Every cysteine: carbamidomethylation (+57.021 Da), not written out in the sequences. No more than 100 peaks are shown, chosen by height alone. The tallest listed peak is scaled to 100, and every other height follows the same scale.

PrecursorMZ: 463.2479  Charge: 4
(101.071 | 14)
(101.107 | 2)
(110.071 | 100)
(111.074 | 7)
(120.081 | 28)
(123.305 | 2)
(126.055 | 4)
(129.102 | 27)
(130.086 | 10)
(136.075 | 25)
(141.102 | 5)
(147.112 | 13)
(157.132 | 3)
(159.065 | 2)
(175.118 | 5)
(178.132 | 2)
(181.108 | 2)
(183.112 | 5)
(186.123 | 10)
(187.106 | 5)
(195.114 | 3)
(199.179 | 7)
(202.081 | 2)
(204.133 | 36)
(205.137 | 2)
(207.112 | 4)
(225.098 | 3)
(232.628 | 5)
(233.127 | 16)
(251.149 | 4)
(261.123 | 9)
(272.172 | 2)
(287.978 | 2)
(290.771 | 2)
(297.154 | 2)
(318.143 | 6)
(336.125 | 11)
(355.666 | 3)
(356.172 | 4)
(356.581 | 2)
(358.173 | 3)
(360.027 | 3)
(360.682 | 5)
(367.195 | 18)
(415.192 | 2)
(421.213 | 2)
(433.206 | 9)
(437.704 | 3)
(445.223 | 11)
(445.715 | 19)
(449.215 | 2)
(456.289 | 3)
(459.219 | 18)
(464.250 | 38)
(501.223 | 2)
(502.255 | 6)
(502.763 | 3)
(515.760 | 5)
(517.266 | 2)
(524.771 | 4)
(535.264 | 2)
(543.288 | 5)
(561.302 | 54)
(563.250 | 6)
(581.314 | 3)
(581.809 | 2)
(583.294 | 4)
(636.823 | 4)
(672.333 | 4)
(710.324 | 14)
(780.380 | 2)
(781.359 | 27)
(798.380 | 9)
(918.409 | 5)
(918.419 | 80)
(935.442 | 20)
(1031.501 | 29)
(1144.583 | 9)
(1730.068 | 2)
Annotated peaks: y1 at 147.112, y2 at 204.133, y3 at 367.195, y4++ at 232.628, y5 at 561.302, b7 at 798.380, b8 at 935.442, b9++ at 524.771, b10++ at 581.314, y1-H2O at 129.102, y1-NH3 at 130.086, y2-H2O at 186.123, y2-NH3 at 187.106, y6-NH3 at 672.333, b3-NH3 at 336.125, b4-NH3 at 449.215, b5-NH3 at 563.250, b6-NH3 at 710.324, b6-NH3++ at 355.666, b7-H2O at 780.380, b7-NH3 at 781.359, b8-NH3 at 918.419, b8-H2O++ at 459.219, b9-NH3 at 1031.501, b9-H2O++ at 515.760, b10-NH3 at 1144.583, b11-NH3++ at 636.823, a1 at 101.071, int PP at 195.114, int SH at 225.098, int PY-CO at 233.127, int HL at 251.149, int PY at 261.123, int PYG at 318.143, int FAH at 356.172, int PPY at 358.173, int PPYG at 415.192, imm(K) at 101.107, imm(H) at 110.071, imm(F) at 120.081, imm(Y) at 136.075, imm(H) M+1 at 111.074, y2 M+1 at 205.137
Interpretation: QSHLNFAHLLQPPYGK [99%]
Mods: none; Intensity explained: 79%; Cleavages seen: 9 of 15; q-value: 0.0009; Order taken from the database: Q1-A7

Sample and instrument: The digestion used trypsin. Instrument for these spectra: Q Exactive. Fragment peaks have been charge-reduced to 1+ wherever their charge could be determined.